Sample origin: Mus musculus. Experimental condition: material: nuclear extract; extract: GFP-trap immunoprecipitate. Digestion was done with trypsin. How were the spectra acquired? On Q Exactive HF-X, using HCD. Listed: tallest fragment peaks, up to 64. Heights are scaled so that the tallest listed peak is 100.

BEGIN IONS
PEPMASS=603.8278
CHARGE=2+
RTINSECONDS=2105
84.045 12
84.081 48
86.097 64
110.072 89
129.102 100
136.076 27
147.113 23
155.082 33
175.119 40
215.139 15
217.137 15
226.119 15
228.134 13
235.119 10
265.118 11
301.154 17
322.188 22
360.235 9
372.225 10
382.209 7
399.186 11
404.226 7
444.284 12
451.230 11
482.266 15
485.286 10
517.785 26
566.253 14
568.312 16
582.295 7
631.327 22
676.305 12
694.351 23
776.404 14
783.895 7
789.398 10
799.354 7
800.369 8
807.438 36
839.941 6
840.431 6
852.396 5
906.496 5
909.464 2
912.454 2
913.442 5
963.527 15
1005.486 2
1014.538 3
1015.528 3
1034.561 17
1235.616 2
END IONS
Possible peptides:
1. ATAGVLKDEFR | 0.99
Mods: none
Formula: C53H87N15O17
Monoisotopic mass: 1205.6404 Da
Precursor error: +0.5 ppm
Explained intensity: 50%
Bond coverage: 10 of 10
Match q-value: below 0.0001
Neutral mass: 1205.641 Da
Order taken from the database: none
Fragment matches: 84.045 immonium E-H2O; 84.081 immonium K-NH3; 86.097 immonium L/I; 155.082 b(2)-H2O; 175.119 y(1); 226.119 b(3)-H2O; 228.134 AGV internal; 301.154 b(4); 322.188 y(2); 382.209 b(5)-H2O; 404.226 y(6)++; 451.230 y(3); 482.266 y(8)++; 517.785 y(9)++; 566.253 y(4); 568.312 y(10)++; 694.351 y(5); 807.438 y(6); 906.496 y(7); 963.527 y(8); 1034.561 y(9)